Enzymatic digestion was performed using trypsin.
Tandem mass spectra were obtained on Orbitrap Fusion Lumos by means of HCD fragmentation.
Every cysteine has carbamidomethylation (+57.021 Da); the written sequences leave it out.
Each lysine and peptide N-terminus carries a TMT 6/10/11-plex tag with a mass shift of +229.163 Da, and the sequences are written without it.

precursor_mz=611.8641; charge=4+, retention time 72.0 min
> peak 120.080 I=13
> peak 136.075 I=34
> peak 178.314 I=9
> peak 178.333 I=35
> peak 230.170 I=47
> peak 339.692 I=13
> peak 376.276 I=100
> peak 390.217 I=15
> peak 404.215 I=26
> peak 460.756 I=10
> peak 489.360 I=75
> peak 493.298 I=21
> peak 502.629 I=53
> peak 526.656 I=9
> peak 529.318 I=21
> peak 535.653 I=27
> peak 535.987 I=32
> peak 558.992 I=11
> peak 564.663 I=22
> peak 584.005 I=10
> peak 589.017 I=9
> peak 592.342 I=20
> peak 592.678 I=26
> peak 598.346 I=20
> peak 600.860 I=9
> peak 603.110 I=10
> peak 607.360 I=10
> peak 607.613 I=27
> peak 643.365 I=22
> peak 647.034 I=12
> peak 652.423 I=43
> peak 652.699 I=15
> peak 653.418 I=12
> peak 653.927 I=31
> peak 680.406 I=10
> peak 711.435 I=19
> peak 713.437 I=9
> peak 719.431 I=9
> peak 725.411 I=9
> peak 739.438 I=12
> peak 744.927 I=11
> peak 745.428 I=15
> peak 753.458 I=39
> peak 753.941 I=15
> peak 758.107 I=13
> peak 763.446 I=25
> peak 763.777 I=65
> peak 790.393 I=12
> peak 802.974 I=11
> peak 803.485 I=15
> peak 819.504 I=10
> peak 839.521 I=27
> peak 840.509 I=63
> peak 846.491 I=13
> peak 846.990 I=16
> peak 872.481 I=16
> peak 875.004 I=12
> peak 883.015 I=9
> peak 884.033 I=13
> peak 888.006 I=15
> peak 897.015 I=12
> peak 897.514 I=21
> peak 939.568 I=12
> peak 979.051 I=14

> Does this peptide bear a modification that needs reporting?
No, none.

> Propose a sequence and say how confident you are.
RYEEIVKEVSTYIK
Probability: 99%

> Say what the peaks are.
y1 at 376.276, y2 at 489.360, y3 at 652.423, y5 at 840.509, y6 at 939.568, y8++ at 713.437, y11++ at 884.033, b3++ at 339.692, b4++ at 404.215, b5++ at 460.756, b8+++ at 502.629, b9++ at 802.974, b9+++ at 535.653, b10++ at 846.491, b10+++ at 564.663, b11++ at 897.015, b11+++ at 598.346, b12+++ at 652.699, b4-NH3 at 790.393, b7-NH3++ at 680.406, b8-NH3++ at 744.927, b11-H2O++ at 888.006, precursor-H2O++++ at 607.360, precursor-NH3++++ at 607.613, imm Y at 136.075, cleaved tag at 230.170, b9+++ M+1 at 535.987, b8-NH3++ M+1 at 745.428, b10++ M+1 at 846.990, b11++ M+1 at 897.514